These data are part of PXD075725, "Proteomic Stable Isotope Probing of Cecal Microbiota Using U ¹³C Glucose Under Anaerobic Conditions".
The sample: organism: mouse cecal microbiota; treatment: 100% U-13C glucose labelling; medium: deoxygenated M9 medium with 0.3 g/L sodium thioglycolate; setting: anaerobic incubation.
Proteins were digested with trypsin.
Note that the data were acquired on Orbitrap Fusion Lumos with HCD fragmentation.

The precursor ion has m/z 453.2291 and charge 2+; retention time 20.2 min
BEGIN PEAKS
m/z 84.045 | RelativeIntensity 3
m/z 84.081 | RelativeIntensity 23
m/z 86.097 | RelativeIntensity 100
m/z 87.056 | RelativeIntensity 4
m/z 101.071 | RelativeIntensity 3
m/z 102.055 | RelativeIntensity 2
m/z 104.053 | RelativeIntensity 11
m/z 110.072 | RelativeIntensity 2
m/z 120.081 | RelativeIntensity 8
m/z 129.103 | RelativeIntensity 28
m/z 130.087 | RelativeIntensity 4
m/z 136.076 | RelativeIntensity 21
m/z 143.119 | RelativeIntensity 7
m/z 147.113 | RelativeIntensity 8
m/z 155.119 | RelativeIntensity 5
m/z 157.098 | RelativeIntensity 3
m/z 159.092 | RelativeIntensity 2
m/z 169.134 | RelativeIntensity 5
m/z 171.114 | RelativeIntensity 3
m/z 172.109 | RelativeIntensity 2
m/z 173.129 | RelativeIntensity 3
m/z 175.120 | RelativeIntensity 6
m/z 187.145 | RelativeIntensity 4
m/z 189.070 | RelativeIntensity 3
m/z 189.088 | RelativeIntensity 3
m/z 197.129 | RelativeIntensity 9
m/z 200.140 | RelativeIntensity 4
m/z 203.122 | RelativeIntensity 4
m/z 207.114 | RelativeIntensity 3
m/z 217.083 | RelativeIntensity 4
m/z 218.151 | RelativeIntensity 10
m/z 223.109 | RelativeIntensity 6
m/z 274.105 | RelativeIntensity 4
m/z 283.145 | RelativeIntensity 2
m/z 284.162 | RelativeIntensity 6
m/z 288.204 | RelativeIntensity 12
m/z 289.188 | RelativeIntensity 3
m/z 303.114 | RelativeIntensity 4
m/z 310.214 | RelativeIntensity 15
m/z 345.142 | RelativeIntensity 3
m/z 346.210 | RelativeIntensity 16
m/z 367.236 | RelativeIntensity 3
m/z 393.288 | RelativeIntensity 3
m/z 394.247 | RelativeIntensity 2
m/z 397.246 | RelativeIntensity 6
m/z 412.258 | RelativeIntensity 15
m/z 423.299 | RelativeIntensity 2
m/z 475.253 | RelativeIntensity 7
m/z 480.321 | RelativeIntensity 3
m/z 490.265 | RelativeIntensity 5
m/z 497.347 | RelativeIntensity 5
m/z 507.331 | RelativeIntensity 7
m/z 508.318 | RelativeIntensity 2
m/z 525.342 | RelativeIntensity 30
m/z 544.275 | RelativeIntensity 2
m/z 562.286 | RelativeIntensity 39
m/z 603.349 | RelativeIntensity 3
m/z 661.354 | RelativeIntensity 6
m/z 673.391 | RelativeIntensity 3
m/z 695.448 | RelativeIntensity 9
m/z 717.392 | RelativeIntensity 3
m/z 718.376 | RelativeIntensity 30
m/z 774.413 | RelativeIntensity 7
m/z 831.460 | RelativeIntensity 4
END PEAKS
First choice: MGNLSDIR (99%)
Molecular formula: C36H64N12O13S
Monoisotopic mass: 904.4437 Da
Mass error: -0.0 ppm
Backbone bonds with an ion: 6 of 7
Observed mass: 904.444 Da
Residues whose order the peaks leave open: S5-D6
Ions assigned: 175.120 = y1, 288.204 = y2, 490.265 = y4, 603.349 = y5, 717.392 = y6, 774.413 = y7, 189.070 = b2, 303.114 = b3, 86.097 = immonium L/I, 87.056 = immonium N, 104.053 = immonium M
Looks chimeric with: KSPVILGVSEGAAK (3+), giving 147.113 = y1, 218.151 = y2, 289.188 = y3, 346.210 = y4, 412.258 = b4, 475.253 = y5, 525.342 = b5, 562.286 = y6, 661.354 = y7, 695.448 = b7, 718.376 = y8, 831.460 = y9